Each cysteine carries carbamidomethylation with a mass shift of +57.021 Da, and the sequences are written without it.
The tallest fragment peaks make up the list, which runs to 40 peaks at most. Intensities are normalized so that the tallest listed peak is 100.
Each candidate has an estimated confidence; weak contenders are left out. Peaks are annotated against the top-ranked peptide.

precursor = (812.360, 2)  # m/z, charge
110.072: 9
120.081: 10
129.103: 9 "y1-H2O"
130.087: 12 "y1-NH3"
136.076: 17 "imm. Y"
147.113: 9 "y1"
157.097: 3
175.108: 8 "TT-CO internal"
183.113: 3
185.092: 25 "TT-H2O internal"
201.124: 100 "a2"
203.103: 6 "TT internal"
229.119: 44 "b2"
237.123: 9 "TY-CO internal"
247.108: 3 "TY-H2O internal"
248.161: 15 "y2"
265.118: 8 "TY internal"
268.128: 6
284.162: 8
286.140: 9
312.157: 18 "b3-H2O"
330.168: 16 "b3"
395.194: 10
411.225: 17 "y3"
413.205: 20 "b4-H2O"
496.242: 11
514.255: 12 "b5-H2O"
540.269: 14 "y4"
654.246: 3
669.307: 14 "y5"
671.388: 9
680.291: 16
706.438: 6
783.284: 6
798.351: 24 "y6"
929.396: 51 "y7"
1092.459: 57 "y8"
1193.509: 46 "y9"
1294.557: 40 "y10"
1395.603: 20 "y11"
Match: DLTTTYMEEEYTK (secure, 99%)
Molecular formula: C70H106N14O28S | Explained intensity: 85% | Bonds covered: 11 of 12 | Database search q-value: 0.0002 | Species: Plasmodium falciparum | Measured neutral mass: 1622.705 Da | Order taken from the database: D1-L2

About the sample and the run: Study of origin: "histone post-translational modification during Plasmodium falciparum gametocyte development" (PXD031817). The sample was obtained from Plasmodium falciparum 3D7. Recorded for this sample: strain: 3D7; material: gametocytes; extract: acid-extracted histones, in-gel digest. Digestion: trypsin. Instrument: Q Exactive Plus.